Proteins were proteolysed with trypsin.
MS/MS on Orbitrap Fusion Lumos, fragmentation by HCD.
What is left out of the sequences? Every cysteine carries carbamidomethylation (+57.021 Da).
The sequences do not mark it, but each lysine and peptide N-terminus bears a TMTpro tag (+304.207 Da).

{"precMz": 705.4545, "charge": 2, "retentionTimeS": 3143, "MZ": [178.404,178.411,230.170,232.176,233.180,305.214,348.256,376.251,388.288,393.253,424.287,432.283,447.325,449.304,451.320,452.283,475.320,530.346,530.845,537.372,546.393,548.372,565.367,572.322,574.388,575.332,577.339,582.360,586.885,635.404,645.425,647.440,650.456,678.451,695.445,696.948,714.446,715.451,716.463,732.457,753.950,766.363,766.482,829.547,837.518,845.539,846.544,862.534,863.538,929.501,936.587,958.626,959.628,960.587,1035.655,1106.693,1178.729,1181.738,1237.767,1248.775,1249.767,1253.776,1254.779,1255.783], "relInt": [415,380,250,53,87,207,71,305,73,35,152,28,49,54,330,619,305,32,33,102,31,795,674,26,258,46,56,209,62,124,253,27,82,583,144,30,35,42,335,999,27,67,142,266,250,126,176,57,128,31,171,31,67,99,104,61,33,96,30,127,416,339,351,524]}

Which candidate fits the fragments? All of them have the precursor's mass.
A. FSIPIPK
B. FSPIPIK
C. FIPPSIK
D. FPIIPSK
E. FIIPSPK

Choose E, FIIPSPK.

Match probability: 0.99
Assignments: 305.214 = whole tag; 424.287 = a1; 451.320 = y1; 452.283 = b1; 537.372 = a2; 548.372 = y2; 565.367 = b2; 635.404 = y3; 650.456 = a3; 678.451 = b3; 714.446 = y4-H2O; 732.457 = y4; 845.539 = y5; 862.534 = b5; 958.626 = y6
Probably mixed in: AVVAALMK [z=2] - 475.320 = b2; 574.388 = b3; 582.360 = y2; 645.425 = b4; 695.445 = y3; 716.463 = b5; 766.482 = y4; 829.547 = b6; 837.518 = y5; 936.587 = y6; 960.587 = b7; 1035.655 = y7